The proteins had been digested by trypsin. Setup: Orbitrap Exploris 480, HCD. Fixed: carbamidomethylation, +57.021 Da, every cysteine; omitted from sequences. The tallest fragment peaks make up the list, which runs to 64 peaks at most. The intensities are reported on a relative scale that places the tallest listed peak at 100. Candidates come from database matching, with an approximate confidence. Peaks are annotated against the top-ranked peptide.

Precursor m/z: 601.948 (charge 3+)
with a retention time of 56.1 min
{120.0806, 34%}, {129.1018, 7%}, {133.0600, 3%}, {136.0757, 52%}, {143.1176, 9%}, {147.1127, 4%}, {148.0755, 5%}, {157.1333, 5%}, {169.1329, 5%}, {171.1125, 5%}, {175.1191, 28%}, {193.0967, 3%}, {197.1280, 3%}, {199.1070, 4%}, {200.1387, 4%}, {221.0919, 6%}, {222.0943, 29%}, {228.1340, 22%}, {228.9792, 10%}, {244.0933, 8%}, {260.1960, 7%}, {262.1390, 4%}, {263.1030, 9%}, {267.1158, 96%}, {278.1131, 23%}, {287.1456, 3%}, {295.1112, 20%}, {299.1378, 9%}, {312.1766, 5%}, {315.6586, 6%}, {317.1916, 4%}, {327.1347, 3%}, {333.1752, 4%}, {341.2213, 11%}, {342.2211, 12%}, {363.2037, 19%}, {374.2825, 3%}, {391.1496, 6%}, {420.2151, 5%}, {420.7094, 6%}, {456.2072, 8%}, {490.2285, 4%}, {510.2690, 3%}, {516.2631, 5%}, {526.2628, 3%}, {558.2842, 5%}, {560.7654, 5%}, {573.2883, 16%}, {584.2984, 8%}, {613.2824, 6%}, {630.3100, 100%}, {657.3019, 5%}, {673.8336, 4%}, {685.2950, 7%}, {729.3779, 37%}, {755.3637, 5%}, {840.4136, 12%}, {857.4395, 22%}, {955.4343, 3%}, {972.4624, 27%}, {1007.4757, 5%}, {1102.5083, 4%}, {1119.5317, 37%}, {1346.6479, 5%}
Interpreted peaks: {"y1": 175.1191, "y2": 312.1766, "y4": 516.2631, "y5": 573.2883, "y5++": 287.1456, "y6": 630.3100, "y6++": 315.6586, "y7": 729.3779, "y8": 857.4395, "y9": 972.4624, "y10": 1119.5317, "y13": 1346.6479, "y13++": 673.8336, "y14++": 755.3637, "b2": 295.1112, "b6": 685.2950, "y6-NH3": 613.2824, "y8-NH3": 840.4136, "y8-NH3++": 420.7094, "y9-NH3": 955.4343, "y10-NH3": 1102.5083, "a2": 267.1158, "a6": 657.3019, "int. GI-CO": 143.1176, "int. GI": 171.1125, "int. YG-CO": 193.0967, "int. QV-CO": 200.1387, "int. YG": 221.0919, "int. QV": 228.1340, "int. DQ": 244.0933, "int. FD": 263.1030, "int. YGG": 278.1131, "int. YY-CO": 299.1378, "int. YY": 327.1347, "int. FDQV": 490.2285, "F immonium": 120.0806, "Y immonium": 136.0757}
Leading candidate: MYYGGIFDQVGGGFHR (prob. 0.99)
Mods: none; Monoisotopic mass: 1802.8199 Da; Share of listed intensity explained: 78%; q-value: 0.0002; Order not fixed by the main ion series: M1-Y2, G4-I6, G13-F14